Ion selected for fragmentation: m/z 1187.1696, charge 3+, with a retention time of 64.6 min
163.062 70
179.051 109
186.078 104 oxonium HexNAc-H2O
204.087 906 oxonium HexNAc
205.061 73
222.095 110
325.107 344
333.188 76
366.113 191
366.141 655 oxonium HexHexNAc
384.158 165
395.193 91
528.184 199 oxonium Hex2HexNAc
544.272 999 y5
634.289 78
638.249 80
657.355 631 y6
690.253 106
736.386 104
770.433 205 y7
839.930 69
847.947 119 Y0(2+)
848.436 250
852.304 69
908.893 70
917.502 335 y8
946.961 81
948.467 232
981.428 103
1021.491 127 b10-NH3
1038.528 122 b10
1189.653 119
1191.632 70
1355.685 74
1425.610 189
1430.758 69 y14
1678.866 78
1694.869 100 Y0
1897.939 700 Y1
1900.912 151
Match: YTGN[Glycan:HexNAc2Hex9]ASALFILPDQGK
Posterior probability: 90%
Modified residues: an N-glycan of composition HexNAc2Hex9 on N4; Elemental formula: C147H235N21O79; Error: -4.1 ppm; Share of listed intensity explained: 63%; Observed mass: 3558.487 Da

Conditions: Sample organism: Rattus norvegicus. Proteolytic enzyme: trypsin. Instrument for these spectra: impact II.